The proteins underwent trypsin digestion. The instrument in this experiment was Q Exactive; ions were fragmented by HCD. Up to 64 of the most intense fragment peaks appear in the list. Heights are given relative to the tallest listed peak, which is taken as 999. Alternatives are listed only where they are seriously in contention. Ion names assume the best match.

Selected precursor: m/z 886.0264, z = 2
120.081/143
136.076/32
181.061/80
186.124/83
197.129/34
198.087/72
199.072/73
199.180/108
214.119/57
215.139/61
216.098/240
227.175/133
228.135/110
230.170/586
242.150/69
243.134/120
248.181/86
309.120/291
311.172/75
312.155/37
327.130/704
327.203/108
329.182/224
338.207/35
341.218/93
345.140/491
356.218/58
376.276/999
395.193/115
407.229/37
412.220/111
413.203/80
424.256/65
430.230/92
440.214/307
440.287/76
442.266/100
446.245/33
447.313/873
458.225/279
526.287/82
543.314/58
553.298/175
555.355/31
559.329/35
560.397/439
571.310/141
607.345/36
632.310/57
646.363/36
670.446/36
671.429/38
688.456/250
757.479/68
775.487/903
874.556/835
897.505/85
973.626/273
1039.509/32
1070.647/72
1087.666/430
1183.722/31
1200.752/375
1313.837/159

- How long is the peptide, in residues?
  The peptide is 14 residues long.

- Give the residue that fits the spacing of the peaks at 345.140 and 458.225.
  Delta = 113.085; match: leucine or isoleucine (L/I) (residue mass 113.084).

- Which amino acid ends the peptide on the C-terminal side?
  Lysine [K].

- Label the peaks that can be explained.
  y1+ = 376.276 | y2+ = 447.313 | y3+ = 560.397 | y4+ = 688.456 | y5+ = 775.487 | y6+ = 874.556 | y7+ = 973.626 | y8+ = 1087.666 | y9+ = 1200.752 | y10+ = 1313.837 | b3+ = 345.140 | b4+ = 458.225 | b5+ = 571.310 | b8+ = 897.505 | y4-H2O+ = 670.446 | y4-NH3+ = 671.429 | y5-H2O+ = 757.479 | y8-NH3+ = 1070.647 | y9-NH3+ = 1183.722 | b2-H2O+ = 199.072 | b3-H2O+ = 327.130 | b4-H2O+ = 440.214 | b5-H2O+ = 553.298 | a4+ = 430.230 | a5+ = 543.314 | internal-NV-CO = 186.124 | internal-SQ-H2O = 198.087 | internal-LL-CO = 199.180 | internal-NV = 214.119 | internal-SQ = 216.098 | internal-LL = 227.175 | internal-LN = 228.135 | internal-QL = 242.150 | internal-SQL-H2O = 311.172 | internal-LNV = 327.203 | internal-SQL = 329.182 | internal-LLN = 341.218 | internal-LLNV = 440.287 | internal-SQLL = 442.266 | cleaved tag = 230.170

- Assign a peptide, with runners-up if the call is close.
  ESQLLLNVVSQLAK[TMT6plex] (99%)

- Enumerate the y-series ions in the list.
  y1, y2, y3, y4, y5, y6, y7, y8, y9 and y10.

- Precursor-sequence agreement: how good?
  Error in ppm: -4.0 (calculated m/z 886.0300).